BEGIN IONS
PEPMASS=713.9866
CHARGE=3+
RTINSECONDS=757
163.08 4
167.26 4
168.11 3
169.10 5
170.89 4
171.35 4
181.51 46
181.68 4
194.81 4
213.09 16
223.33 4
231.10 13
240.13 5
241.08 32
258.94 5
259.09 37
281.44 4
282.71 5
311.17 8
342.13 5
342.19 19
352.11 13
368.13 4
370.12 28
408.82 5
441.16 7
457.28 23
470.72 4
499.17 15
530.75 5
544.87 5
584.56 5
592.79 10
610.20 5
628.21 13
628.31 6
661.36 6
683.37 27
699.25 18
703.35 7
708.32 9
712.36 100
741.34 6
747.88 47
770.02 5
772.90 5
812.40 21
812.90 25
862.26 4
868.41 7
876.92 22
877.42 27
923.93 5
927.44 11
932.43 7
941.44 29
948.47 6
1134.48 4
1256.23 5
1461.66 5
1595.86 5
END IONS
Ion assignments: y5 (457.28), y7 (683.37), y7(2+) (342.19), y9 (927.44), y11(2+) (592.79), y12(2+) (628.31), y14(2+) (712.36), y15(2+) (747.88), y16(2+) (812.40), y17(2+) (876.92), y18(2+) (941.44), b2 (259.09), y14-H2O(2+) (703.35), y18-H2O(2+) (932.43), b2-H2O (241.08), b3-H2O (370.12), b4-H2O (499.17), b5-H2O (628.21), b6-H2O (699.25), a2 (231.10), precursor-NH3(3+) (708.32), internal AP (169.10), internal APA (240.13), internal APAA (311.17), internal DEP (342.13), y16(2+) M+1 (812.90), y17(2+) M+1 (877.42)
Assignment: EEEEEAPAAKEDEPEPAAAK
Chance of being right: 0.99
Runners-up: -
Mods: none
Precursor error: -5.2 ppm
Bond coverage: 10 of 19
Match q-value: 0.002
Protein: Uncharacterized protein (CHLRE_10g450450v5, A0A2K3DB52)
Position in protein: 129-148
Species: Chlamydomonas reinhardtii
Measured neutral mass: 2138.938 Da
Order not shown by the fragments: P7-A8, K10-E11, D12-E13, P14-E15, P16-K20

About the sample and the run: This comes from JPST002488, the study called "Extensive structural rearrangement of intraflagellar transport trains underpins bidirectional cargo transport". The sample is from Chlamydomonas reinhardtii. Experimental condition: strain: CC-4422 (dhc1b-3, mt+); genotype: dhc1b-3 temperature-sensitive dynein-2 heavy chain mutant; material: cilia; treatment: 34 °C for 10 hours, in situ DSSO cross-linking; medium: Tris-acetate-phosphate (TAP); extract: DSSO cross-linked peptides, size exclusion chromatography fraction; fraction: SEC A2. The digesting enzyme was trypsin. Instrument = Orbitrap Eclipse.